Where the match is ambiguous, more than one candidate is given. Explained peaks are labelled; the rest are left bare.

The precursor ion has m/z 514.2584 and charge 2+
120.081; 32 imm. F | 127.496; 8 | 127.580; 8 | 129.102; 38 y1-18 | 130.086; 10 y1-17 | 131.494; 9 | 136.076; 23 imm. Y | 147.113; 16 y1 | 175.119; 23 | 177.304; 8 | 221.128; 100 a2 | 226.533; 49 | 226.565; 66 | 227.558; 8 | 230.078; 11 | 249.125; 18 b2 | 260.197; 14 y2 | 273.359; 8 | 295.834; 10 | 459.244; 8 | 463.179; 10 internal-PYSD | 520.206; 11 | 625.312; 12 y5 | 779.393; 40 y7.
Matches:
- TFGPYSDIK	99%
PTMs: none
Calculated monoisotopic mass: 1026.5022 Da
Precursor error: +0.0 ppm
Share of listed intensity explained: 58%
Backbone bonds with an ion: 4 of 8
Measured neutral mass: 1026.502 Da
Order not fixed by the main ion series: T1-F2, G3-P4, Y5-D7

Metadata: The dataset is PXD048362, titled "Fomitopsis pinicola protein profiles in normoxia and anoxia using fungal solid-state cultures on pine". organism=Fomitopsis pinicola. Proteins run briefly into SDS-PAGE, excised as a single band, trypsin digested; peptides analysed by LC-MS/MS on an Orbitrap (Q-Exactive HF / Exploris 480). Protease for the digest: trypsin. For these measurements the instrument was Orbitrap Exploris 480.